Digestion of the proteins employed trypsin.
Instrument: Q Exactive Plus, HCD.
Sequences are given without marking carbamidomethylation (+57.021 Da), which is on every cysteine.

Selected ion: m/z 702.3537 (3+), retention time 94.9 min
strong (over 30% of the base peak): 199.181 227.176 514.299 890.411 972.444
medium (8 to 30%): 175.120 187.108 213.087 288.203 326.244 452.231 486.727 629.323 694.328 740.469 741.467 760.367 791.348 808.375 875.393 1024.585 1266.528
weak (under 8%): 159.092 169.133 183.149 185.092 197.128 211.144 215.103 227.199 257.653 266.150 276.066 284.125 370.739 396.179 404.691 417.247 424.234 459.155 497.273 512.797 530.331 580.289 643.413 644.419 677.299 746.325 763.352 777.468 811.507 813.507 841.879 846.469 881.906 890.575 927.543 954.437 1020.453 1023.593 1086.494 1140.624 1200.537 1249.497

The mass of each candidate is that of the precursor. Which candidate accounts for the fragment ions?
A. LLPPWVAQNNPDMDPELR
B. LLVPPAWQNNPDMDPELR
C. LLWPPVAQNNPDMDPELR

(B)

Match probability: 0.99
Annotated peaks:
imm W: 159.092
internal VP-CO: 169.133
y1+: 175.120
internal PD-CO: 185.092
internal VP: 197.128
a2+: 199.181
internal PD: 213.087
b2+: 227.176
y4++: 257.653
internal PPA: 266.150
y2+: 288.203
b3+: 326.244
y3+: 417.247
internal PPAW: 452.231
internal PDMD: 459.155
y8++: 486.727
y4-NH3+: 497.273
y4+: 514.299
internal PPAWQ: 580.289
y5+: 629.323
internal PPAWQN: 694.328
y6+: 760.367
b7+: 777.468
y14++: 841.879
y7+: 875.393
y15-NH3++: 881.906
y15++: 890.411
y8-H2O+: 954.437
y8+: 972.444
y9+: 1086.494
y10+: 1200.537
Further peaks fit a co-eluting peptide: DVTTGDTLCDPDAPIILER, 3+, precursor 701.01. Ions: b2+ 215.103, y4+ 530.331, y5+ 643.413, y6+ 740.469, y7+ 811.507